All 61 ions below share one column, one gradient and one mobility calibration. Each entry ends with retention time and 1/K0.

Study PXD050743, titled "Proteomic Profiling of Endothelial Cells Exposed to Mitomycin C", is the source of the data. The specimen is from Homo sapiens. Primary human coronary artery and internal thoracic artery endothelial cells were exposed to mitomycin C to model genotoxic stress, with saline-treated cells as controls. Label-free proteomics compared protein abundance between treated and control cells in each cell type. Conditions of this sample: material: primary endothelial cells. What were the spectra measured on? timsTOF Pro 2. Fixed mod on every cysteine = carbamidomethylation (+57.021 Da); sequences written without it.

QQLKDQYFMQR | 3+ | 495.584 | 18.0 min | 0.827
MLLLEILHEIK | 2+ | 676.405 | 60.5 min | 1.022
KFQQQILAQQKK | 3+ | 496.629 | 10.4 min | 0.776
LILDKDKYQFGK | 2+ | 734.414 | 21.8 min | 1.032
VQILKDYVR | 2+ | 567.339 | 21.9 min | 0.926
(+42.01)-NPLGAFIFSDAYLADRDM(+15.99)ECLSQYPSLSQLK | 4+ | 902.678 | 40.1 min | 1.050
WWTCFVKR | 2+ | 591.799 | 31.7 min | 0.916
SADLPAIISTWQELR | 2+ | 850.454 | 59.4 min | 1.077
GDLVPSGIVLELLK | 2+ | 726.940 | 61.9 min | 1.013
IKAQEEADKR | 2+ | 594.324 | 5.4 min | 0.900
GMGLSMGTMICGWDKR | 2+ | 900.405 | 46.2 min | 1.188
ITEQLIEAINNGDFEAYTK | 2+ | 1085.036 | 51.6 min | 1.197
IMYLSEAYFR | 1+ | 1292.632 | 43.9 min | 1.547
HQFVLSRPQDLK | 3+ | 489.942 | 18.8 min | 0.810
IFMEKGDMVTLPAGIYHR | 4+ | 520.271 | 41.6 min | 0.836
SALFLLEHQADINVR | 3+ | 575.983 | 44.3 min | 0.837
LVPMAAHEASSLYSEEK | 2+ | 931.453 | 25.7 min | 1.183
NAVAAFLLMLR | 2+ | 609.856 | 62.1 min | 0.951
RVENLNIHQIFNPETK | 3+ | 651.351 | 31.9 min | 0.886
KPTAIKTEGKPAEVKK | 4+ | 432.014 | 6.0 min | 0.784
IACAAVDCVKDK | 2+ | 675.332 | 11.4 min | 1.000
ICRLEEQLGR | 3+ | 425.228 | 15.1 min | 0.758
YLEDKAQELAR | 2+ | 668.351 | 14.8 min | 0.991
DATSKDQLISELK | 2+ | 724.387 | 24.9 min | 1.002
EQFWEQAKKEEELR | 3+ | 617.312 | 22.2 min | 0.877
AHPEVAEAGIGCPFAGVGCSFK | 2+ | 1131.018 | 39.6 min | 1.214
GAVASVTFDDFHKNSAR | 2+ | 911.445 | 21.4 min | 1.154
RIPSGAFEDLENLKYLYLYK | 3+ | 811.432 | 54.8 min | 1.014
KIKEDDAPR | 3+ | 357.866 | 5.5 min | 0.708
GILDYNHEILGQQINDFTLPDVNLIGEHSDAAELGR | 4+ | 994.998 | 59.9 min | 1.073
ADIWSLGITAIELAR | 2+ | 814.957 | 62.4 min | 1.154
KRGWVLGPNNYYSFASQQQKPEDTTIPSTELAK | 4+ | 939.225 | 38.6 min | 0.959
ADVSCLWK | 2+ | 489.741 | 26.4 min | 0.784
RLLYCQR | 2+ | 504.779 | 10.1 min | 0.845
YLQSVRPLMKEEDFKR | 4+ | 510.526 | 22.1 min | 0.810
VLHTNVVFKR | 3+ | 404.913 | 14.1 min | 0.738
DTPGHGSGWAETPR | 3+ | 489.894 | 12.3 min | 0.797
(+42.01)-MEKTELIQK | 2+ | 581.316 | 20.2 min | 0.901
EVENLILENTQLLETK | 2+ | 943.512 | 52.8 min | 1.151
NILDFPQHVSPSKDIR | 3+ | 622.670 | 31.9 min | 0.894
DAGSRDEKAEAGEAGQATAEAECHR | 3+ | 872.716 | 9.2 min | 1.080
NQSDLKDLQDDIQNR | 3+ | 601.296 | 23.0 min | 0.796
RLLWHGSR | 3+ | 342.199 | 10.2 min | 0.702
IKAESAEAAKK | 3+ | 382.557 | 5.5 min | 0.707
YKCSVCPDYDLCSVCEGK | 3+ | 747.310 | 24.2 min | 0.889
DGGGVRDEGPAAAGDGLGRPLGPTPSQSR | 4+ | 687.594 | 21.6 min | 0.920
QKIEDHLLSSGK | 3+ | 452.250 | 12.1 min | 0.782
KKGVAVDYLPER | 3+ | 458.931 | 15.6 min | 0.755
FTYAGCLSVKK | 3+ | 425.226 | 19.3 min | 0.751
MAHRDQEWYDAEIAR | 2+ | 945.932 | 20.3 min | 1.115
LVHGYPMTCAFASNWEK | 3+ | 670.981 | 37.9 min | 0.986
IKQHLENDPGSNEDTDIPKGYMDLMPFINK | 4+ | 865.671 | 49.7 min | 1.006
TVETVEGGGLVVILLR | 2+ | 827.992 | 59.4 min | 1.166
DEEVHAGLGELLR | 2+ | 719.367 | 35.3 min | 1.016
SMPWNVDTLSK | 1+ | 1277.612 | 36.2 min | 1.544
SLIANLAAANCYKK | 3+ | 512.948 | 29.1 min | 0.843
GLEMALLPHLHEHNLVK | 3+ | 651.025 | 37.7 min | 0.906
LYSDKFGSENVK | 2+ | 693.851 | 14.1 min | 0.991
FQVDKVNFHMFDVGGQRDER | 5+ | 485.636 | 39.0 min | 0.792
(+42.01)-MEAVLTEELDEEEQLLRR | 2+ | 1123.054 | 61.9 min | 1.305
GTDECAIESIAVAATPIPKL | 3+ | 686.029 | 57.1 min | 0.967